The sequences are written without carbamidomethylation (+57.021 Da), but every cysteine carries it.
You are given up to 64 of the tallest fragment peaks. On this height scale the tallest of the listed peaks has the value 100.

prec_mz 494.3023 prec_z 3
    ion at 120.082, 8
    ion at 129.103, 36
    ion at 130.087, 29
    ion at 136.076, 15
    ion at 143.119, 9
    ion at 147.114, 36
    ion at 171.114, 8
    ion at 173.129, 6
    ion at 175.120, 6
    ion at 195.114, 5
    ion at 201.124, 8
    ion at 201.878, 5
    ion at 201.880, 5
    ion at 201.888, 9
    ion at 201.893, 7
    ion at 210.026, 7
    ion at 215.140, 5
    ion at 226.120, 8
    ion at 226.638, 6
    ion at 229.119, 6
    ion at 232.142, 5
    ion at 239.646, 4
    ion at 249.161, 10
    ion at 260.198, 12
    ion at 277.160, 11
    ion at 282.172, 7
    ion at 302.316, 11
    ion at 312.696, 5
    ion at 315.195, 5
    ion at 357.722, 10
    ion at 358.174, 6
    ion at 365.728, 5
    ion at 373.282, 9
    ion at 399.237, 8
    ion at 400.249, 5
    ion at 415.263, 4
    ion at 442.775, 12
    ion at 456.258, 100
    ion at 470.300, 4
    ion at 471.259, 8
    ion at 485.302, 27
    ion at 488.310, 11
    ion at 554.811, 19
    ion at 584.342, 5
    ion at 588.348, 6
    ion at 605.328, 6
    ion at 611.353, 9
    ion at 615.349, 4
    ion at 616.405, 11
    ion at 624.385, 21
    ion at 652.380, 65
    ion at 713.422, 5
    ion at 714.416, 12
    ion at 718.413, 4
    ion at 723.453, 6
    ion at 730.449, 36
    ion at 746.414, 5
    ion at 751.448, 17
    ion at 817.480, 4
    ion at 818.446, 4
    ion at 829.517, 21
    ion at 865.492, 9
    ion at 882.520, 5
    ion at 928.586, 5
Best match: RLEGPVVNKDILK
Estimated confidence: confident
Modifications: none; Chemical formula: C66H117N19O19; Calculated mass: 1479.8773 Da; Mass error: +5.2 ppm; Matched intensity: 66%; Bond coverage: 10 of 12; Taxon: Bos taurus; Order taken from the database: R1-E3
Assigned peaks:
    ion at 120.082, 8 (unassigned)
    ion at 129.103, 36 (y1-H2O)
    ion at 130.087, 29 (y1-NH3)
    ion at 136.076, 15 (unassigned)
    ion at 143.119, 9 (unassigned)
    ion at 147.114, 36 (y1)
    ion at 171.114, 8 (unassigned)
    ion at 173.129, 6 (unassigned)
    ion at 175.120, 6 (unassigned)
    ion at 195.114, 5 (unassigned)
    ion at 201.124, 8 (DI-CO internal)
    ion at 201.878, 5 (unassigned)
    ion at 201.880, 5 (unassigned)
    ion at 201.888, 9 (unassigned)
    ion at 201.893, 7 (unassigned)
    ion at 210.026, 7 (unassigned)
    ion at 215.140, 5 (unassigned)
    ion at 226.120, 8 (unassigned)
    ion at 226.638, 6 (unassigned)
    ion at 229.119, 6 (DI internal)
    ion at 232.142, 5 (unassigned)
    ion at 239.646, 4 (unassigned)
    ion at 249.161, 10 (unassigned)
    ion at 260.198, 12 (y2)
    ion at 277.160, 11 (b5^2)
    ion at 282.172, 7 (unassigned)
    ion at 302.316, 11 (unassigned)
    ion at 312.696, 5 (unassigned)
    ion at 315.195, 5 (unassigned)
    ion at 357.722, 10 (unassigned)
    ion at 358.174, 6 (NKD internal)
    ion at 365.728, 5 (y6^2)
    ion at 373.282, 9 (y3)
    ion at 399.237, 8 (b3)
    ion at 400.249, 5 (unassigned)
    ion at 415.263, 4 (y7^2)
    ion at 442.775, 12 (unassigned)
    ion at 456.258, 100 (b4)
    ion at 470.300, 4 (y4-H2O)
    ion at 471.259, 8 (NKDI internal)
    ion at 485.302, 27 (unassigned)
    ion at 488.310, 11 (y4)
    ion at 554.811, 19 (b10^2)
    ion at 584.342, 5 (unassigned)
    ion at 588.348, 6 (unassigned)
    ion at 605.328, 6 (unassigned)
    ion at 611.353, 9 (b11^2)
    ion at 615.349, 4 (unassigned)
    ion at 616.405, 11 (y5)
    ion at 624.385, 21 (a6)
    ion at 652.380, 65 (b6)
    ion at 713.422, 5 (y6-NH3)
    ion at 714.416, 12 (unassigned)
    ion at 718.413, 4 (unassigned)
    ion at 723.453, 6 (a7)
    ion at 730.449, 36 (y6)
    ion at 746.414, 5 (unassigned)
    ion at 751.448, 17 (b7)
    ion at 817.480, 4 (unassigned)
    ion at 818.446, 4 (unassigned)
    ion at 829.517, 21 (y7)
    ion at 865.492, 9 (b8)
    ion at 882.520, 5 (unassigned)
    ion at 928.586, 5 (y8)

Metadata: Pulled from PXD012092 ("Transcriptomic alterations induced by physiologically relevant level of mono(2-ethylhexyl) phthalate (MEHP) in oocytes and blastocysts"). Derived from Bos taurus. Sample conditions: material: in vitro matured oocytes (pool of 200). Digested with trypsin. The peptides were measured on Q Exactive.